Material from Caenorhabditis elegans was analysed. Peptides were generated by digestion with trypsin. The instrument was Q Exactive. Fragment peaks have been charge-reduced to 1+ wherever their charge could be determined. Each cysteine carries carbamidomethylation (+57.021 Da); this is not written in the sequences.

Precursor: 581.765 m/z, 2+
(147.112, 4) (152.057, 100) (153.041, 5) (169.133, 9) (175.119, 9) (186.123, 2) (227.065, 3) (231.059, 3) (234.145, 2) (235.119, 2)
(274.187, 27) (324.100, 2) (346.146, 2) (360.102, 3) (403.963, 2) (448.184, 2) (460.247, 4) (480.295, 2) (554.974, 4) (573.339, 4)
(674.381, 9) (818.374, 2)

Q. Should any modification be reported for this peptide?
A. Yes, this peptide carries acetylation on the N-terminus.

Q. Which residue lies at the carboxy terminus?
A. Residue: arginine (R).

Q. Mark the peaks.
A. y1 175.119, y2 274.187, y4 460.247, y5 573.339, y6 674.381, b3 360.102, b2-H2O 227.065

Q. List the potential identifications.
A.
* (ac)-SDDETLADVR (prob. 0.99)

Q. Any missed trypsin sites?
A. None present.